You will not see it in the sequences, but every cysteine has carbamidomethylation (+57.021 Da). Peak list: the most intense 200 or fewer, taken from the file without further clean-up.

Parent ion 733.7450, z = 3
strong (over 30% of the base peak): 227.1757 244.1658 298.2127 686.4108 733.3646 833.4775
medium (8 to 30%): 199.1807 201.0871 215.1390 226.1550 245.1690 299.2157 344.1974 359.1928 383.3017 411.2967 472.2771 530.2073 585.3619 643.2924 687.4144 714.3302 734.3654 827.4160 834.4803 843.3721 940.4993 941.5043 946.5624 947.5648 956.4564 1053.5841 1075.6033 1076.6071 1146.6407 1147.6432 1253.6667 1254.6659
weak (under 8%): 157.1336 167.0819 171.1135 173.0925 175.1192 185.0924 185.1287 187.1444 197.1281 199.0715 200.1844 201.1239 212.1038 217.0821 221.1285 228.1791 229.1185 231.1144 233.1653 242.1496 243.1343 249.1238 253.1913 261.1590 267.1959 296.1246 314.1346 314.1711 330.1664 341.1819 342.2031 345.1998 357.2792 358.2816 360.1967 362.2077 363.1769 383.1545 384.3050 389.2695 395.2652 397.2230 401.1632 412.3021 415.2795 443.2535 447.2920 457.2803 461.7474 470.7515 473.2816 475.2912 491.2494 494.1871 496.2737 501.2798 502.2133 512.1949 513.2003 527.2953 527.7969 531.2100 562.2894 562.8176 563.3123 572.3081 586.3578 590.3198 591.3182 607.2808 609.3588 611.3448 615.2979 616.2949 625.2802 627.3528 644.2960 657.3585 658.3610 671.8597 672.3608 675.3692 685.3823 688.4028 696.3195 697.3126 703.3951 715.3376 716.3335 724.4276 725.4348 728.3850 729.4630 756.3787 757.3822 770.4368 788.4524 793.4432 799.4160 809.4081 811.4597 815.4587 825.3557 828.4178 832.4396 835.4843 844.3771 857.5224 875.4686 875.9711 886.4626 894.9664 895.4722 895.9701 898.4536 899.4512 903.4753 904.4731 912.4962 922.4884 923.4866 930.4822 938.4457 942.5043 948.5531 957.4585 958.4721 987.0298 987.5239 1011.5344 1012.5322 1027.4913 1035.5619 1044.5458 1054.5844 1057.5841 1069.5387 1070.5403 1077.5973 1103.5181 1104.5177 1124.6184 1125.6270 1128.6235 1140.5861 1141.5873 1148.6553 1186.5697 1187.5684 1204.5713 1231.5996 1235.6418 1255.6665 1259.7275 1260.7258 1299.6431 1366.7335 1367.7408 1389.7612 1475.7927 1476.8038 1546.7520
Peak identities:
244.1658 y2
298.2127 b3
833.4775 y7
227.1757 b2
686.4108 y6
199.1807 a2
940.4993 b9
834.4803 y7 isotope
359.1928 y3
1146.6407 y10
946.5624 y8
530.2073 int(PSESE)
1075.6033 y9
643.2924 int(PSESEI)
585.3619 y5
472.2771 y4
687.4144 y6 isotope
411.2967 b4
1253.6667 b12
1147.6432 y10 isotope
245.1690 y2 isotope
941.5043 b9 isotope
201.0871 int(AE)
383.3017 a4
226.1550 y2-H2O
947.5648 y8 isotope
299.2157 b3 isotope
1076.6071 y9 isotope
1053.5841 b10
1254.6659 b12 isotope
215.1390 int(TI)
344.1974 int(LFT-H2O)
314.1346 int(PSE)
922.4884 b9-H2O
895.4722 y16++ isotope
296.1246 int(PSE-H2O)
185.1287 int(LA)
1124.6184 b11
1054.5844 b10 isotope
228.1791 b2 isotope
835.4843 y7 2nd isotope
644.2960 int(PSESEI) isotope
187.1444 int(TI-CO)
314.1711 int(EIA)
1259.7275 y11
249.1238 int(FT)
233.1653 int(LF-CO)
362.2077 int(LFT)
342.2031 int(IID)
724.4276 b7
157.1336 int(LA-CO)
443.2535 int(TIID)
401.1632 int(PSES)
894.9664 y16++
1260.7258 y11 isotope
185.0924 int(PS)
200.1844 a2 isotope
531.2100 int(PSESE) isotope
217.0821 int(SE)
1255.6665 b12 2nd isotope
1148.6553 y10 2nd isotope
1125.6270 b11 isotope
586.3578 y5 isotope
412.3021 b4 isotope
199.0715 int(SE-H2O)
231.1144 int(FT-H2O)
360.1967 y3 isotope
197.1281 int(TI-H2O)
942.5043 b9 2nd isotope
923.4866 b9-H2O isotope
243.1343 int(EI)
1077.5973 y9 2nd isotope
811.4597 b8
221.1285 int(FT-CO)
895.9701 y16++ 2nd isotope
384.3050 a4 isotope
793.4432 b8-H2O
473.2816 y4 isotope
725.4348 b7 isotope
475.2912 int(LFTI)
948.5531 y8 2nd isotope
330.1664 int(SEI)
886.4626 y16-NH3++
229.1185 int(ID)
167.0819 int(PS-H2O)
1475.7927 y13
261.1590 int(LF)
201.1239 int(ID-CO)
912.4962 a9
1235.6418 b12-H2O
173.0925 int(AE-CO)
341.1819 y3-H2O
1128.6235 y10-H2O
395.2652 int(LALP)
987.5239 y18++ isotope
1057.5841 y9-H2O
491.2494 int(ELFT)
987.0298 y18++
1476.8038 y13 isotope
345.1998 int(LFT-H2O) isotope
658.3610 y18+++
Assignment: ILALPSESEIAELFTIIDPK - 99%
Modified residues: none; Chemical formula: C102H167N21O32; Calculated monoisotopic mass: 2198.2086 Da; Precursor error: +2.1 ppm; Share of listed intensity explained: 72%; Cleavages seen: 15 of 19; From protein: Aminopeptidase N (pepN, A0A6L9JHA6); Neutral mass: 2198.213 Da; Residues whose order the peaks leave open: P5-E7, P19-K20

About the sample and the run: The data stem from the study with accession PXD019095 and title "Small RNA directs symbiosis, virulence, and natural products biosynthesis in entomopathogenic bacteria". The biological material was derived from Photorhabdus laumondii. The protease here was trypsin. Tandem mass spectra were obtained on Q Exactive.